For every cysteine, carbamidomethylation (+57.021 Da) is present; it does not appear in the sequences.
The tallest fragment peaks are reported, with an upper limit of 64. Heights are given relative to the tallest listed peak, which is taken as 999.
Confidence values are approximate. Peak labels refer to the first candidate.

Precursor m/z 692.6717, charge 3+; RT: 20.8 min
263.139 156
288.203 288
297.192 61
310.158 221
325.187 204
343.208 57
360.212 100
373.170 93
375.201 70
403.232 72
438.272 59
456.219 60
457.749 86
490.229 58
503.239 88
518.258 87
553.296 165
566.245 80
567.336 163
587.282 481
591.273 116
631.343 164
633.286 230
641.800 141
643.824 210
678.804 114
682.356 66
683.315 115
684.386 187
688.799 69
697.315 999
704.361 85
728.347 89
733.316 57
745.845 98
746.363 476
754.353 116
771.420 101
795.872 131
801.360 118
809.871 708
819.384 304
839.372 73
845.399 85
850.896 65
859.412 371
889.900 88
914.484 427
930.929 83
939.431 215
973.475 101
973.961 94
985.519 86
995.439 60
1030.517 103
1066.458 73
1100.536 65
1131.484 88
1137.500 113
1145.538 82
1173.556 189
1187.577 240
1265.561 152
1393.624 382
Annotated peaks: 288.203: y_2, 403.232: y_3, 518.258: y_4, 631.343: y_5, 728.347: y_6-H2O, 746.363: y_6, 839.372: y_14++, 889.900: y_15++, 930.929: y_16-NH3++, 939.431: y_16++, 1030.517: y_9, 1145.538: y_10
Top candidate: VVVTKCDEN(deam)GNIDLDDLR (0.98)
PTMs: deamidation on N9; Formula: C85H142N24O34S; Precursor mass error: +4.4 ppm; Intensity explained: 17%; Source protein: Glycine dehydrogenase (decarboxylating) (gcvP, Q1D7X2); Species: Myxococcus xanthus; Measured neutral mass: 2074.993 Da; Residues whose order the peaks leave open: K5-E8, G10-I12, L17-R18

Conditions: The sample material stems from Myxococcus xanthus. Sample details: material: cells; treatment: biotin 100 µM and cephalexin 35 µg/ml; time: 4 h; medium: 1% CTT liquid medium; extract: streptavidin enrichment of biotinylated proteins, on-bead tryptic digest. The proteins were cleaved with trypsin. The peptide ions were fragmented by HCD; the mass spectrometer was Orbitrap Exploris 480.